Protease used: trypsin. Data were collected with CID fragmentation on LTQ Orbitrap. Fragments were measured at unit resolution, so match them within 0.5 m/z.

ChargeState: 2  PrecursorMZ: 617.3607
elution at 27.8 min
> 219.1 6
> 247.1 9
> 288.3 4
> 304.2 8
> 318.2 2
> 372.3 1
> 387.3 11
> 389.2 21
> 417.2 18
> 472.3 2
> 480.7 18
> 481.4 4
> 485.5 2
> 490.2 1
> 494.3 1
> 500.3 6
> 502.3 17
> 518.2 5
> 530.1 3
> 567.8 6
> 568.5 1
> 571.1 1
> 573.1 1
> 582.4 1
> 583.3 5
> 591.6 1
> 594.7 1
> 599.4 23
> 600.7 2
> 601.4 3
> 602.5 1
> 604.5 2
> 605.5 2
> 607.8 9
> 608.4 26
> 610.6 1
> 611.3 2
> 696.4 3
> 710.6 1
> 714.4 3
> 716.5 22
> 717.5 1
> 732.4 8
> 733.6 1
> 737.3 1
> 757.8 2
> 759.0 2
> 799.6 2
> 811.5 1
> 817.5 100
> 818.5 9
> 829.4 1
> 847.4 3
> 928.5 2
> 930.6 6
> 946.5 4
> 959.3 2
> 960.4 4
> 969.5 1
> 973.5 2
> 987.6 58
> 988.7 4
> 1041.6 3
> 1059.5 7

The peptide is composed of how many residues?
11 residues in total.

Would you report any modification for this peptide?
Modifications to report: none.

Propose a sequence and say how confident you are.
VFGITTLDVIR (99%)

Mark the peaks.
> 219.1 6 a2
> 247.1 9 b2
> 288.3 4 y2
> 304.2 8 b3
> 318.2 2 ?
> 372.3 1 ?
> 387.3 11 y3
> 389.2 21 a4
> 417.2 18 b4
> 472.3 2 ?
> 480.7 18 ?
> 481.4 4 ?
> 485.5 2 ?
> 490.2 1 ?
> 494.3 1 ?
> 500.3 6 b5-18
> 502.3 17 y4
> 518.2 5 b5
> 530.1 3 ?
> 567.8 6 y10^2
> 568.5 1 ?
> 571.1 1 ?
> 573.1 1 ?
> 582.4 1 ?
> 583.3 5 ?
> 591.6 1 ?
> 594.7 1 ?
> 599.4 23 ?
> 600.7 2 ?
> 601.4 3 b6-18
> 602.5 1 b6-18+i
> 604.5 2 ?
> 605.5 2 ?
> 607.8 9 ?
> 608.4 26 precursor-18^2
> 610.6 1 ?
> 611.3 2 ?
> 696.4 3 ?
> 710.6 1 ?
> 714.4 3 b7-18
> 716.5 22 y6
> 717.5 1 y6+i
> 732.4 8 b7
> 733.6 1 b7+i
> 737.3 1 ?
> 757.8 2 ?
> 759.0 2 ?
> 799.6 2 ?
> 811.5 1 ?
> 817.5 100 y7
> 818.5 9 y7+i
> 829.4 1 ?
> 847.4 3 b8
> 928.5 2 b9-18
> 930.6 6 y8
> 946.5 4 b9
> 959.3 2 ?
> 960.4 4 ?
> 969.5 1 ?
> 973.5 2 ?
> 987.6 58 y9
> 988.7 4 y9+i
> 1041.6 3 b10-18
> 1059.5 7 ?

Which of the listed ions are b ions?
b2, b3, b4, b5, b7, b8 and b9.